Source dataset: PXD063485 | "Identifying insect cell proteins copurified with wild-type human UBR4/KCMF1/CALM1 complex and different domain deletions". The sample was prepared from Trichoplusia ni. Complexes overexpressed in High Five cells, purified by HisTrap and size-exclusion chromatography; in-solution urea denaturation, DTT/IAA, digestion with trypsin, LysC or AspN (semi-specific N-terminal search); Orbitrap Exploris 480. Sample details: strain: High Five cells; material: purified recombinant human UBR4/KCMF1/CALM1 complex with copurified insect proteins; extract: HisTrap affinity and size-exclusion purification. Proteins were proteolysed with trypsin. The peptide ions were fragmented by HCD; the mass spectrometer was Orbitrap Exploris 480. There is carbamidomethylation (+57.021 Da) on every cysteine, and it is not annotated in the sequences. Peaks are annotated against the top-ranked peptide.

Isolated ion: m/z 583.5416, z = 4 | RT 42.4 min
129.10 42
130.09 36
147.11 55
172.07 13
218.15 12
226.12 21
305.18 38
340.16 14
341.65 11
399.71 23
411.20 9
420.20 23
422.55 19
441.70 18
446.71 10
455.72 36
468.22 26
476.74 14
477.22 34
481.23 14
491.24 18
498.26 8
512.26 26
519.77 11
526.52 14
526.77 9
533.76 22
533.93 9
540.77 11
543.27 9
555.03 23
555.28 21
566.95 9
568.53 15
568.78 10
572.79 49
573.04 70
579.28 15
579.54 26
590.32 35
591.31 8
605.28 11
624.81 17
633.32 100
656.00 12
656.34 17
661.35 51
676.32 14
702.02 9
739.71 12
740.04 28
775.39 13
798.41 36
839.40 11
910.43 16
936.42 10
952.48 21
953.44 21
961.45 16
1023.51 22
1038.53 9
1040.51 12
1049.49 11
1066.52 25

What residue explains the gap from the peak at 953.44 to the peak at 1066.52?
The peaks are 113.08 apart, matching leucine or isoleucine (L/I) with residue mass 113.08.

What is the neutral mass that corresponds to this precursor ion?
The neutral mass is 2330.137 Da, from (m/z − 1.00728) × 4.

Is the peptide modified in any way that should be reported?
Reportable modification: yes; carbamylation on the N-terminus.

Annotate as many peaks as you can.
147.11	y1
218.15	y2
305.18	y3
491.24	y5
590.32	y6
661.35	y7
798.41	y8
399.71	y8 2+
1040.51	y10
633.32	y12 2+
422.55	y12 3+
656.00	y18 3+
526.52	y19 4+
540.77	y20 4+
739.71	y21 3+
555.03	y21 4+
172.07	b2
341.65	b6 2+
441.70	b8 2+
953.44	b9
477.22	b9 2+
1066.52	b10
533.76	b10 2+
676.32	b19 3+
129.10	y1-H2O
130.09	y1-NH3
936.42	b9-NH3
468.22	b9-H2O 2+
1049.49	b10-NH3
1038.53	a10
579.28	p-NH3 4+
226.12	internal-PQ
340.16	internal-PQN
605.28	internal-PQNQH
526.77	y19 4+ iso1
555.28	y21 4+ iso1
579.54	p-NH3 4+ iso1
656.34	y18 3+ iso1
740.04	y21 3+ iso1

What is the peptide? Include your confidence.
[Carbamyl]-AGGHCRLSAIPQNQHAVADSAK (0.85)